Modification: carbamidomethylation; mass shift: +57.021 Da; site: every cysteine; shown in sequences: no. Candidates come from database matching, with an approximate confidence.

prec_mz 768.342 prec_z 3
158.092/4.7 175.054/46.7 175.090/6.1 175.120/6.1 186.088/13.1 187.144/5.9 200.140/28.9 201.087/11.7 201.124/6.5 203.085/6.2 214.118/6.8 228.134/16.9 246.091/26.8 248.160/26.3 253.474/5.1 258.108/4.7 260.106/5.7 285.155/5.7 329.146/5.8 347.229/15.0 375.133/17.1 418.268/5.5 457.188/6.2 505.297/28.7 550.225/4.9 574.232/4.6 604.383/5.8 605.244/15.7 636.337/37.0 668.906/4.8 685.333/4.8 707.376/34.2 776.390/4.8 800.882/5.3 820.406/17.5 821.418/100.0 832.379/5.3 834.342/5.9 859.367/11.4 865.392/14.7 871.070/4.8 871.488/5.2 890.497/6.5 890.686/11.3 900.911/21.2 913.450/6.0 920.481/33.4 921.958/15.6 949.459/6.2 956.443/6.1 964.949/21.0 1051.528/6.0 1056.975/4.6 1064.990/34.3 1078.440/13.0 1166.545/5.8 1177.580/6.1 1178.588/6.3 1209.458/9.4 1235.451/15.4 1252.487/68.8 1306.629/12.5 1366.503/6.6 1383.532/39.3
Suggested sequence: (carb)-MAEQAERYDDMVNAMSAVTK
Probability correct: 90%
Modifications: carbamylation on the N-terminus | Theoretical neutral mass: 2302.0028 Da | Share of listed intensity explained: 75% | Bonds covered: 17 of 19 | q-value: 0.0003 | From protein: 14-3-3 domain-containing protein (NEMVEDRAFT_v1g165473, A7S252) | Species: Nematostella vectensis | Stretches of unproven order: Y8-D9, T19-K20
Annotated peaks: 821.418 (y(8)), 1252.487 (b(10)), 175.054 (b(1)), 1383.532 (b(11)), 636.337 (y(6)), 1064.990 (y(19)^2+), 707.376 (y(7)), 920.481 (y(9)), 505.297 (y(5)), 246.091 (b(2)), 248.160 (y(2)), 900.911 (y(16)^2+), 964.949 (y(17)^2+), 375.133 (b(3)), 1235.451 (b(10)-NH3), 347.229 (y(3)), 865.392 (y(15)^2+), 186.088 (internal-NA), 201.087 (internal-AE), 859.367 (b(7)), 214.118 (internal-VN), 1366.503 (b(11)-NH3), 201.124 (y(4)-NH3^2+), 203.085 (internal-AM), 956.443 (y(17)-NH3^2+), 175.090 (internal-AM-CO), 1051.528 (y(10)), 834.342 (b(14)^2+), 1166.545 (y(11)), 329.146 (internal-AEQ), 285.155 (internal-VNA), 418.268 (y(4)), 800.882 (y(14)^2+), 550.225 (internal-RYDD), 258.108 (internal-EQ), 158.092 (internal-NA-CO), 574.232 (b(5))

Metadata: organism=Nematostella vectensis. Proteolysis was carried out with trypsin. Instrument: Q Exactive; fragmentation: HCD.